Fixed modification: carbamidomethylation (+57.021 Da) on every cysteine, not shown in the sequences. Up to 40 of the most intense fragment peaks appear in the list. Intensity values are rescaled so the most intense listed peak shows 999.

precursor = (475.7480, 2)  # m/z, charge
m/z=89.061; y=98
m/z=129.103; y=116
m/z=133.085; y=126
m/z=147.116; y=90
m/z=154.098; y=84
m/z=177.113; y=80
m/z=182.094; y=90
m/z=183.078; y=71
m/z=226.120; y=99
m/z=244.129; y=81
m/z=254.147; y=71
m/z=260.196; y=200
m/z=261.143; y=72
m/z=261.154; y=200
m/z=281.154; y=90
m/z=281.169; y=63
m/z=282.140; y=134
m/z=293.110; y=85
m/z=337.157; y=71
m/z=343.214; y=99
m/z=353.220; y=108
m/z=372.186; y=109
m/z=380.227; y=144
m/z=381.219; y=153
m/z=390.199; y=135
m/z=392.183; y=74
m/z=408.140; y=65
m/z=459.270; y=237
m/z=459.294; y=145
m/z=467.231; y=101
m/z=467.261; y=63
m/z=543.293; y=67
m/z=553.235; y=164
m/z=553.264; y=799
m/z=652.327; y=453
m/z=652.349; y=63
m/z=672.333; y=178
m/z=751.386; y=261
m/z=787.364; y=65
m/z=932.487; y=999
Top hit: QAVVYENK
Chance of being right: 99%
Other possibilities: n/a
Formula: C42H67N11O14; Calculated mass: 949.4869 Da; Precursor error: -5.7 ppm; Matched intensity: 52%; Bond coverage: 5 of 7; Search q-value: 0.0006; Neutral mass: 949.481 Da; Residues the ladder does not order: Q1-A2, N7-K8
What each peak is: 129.10 (y(1)-H2O) | 182.09 (b(2)-H2O) | 183.08 (b(2)-NH3) | 244.13 (y(2)-NH3) | 261.15 (y(2)) | 282.14 (b(3)-NH3) | 293.11 (int(YE)) | 372.19 (y(3)-H2O) | 380.23 (b(4)-H2O) | 381.22 (b(4)-NH3) | 390.20 (y(3)) | 392.18 (int(VYE)) | 467.23 (parent-NH3^2+) | 543.29 (b(5)-H2O) | 553.26 (y(4)) | 652.33 (y(5)) | 672.33 (b(6)-H2O) | 751.39 (y(6)) | 787.36 (b(7)-NH3)

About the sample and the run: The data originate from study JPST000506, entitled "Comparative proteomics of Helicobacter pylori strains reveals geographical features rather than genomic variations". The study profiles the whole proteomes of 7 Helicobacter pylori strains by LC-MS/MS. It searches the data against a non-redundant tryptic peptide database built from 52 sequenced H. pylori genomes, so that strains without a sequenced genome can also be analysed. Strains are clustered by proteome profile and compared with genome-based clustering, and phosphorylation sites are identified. Recorded for this sample: organism: Helicobacter pylori. The protein sample was treated with trypsin for digestion.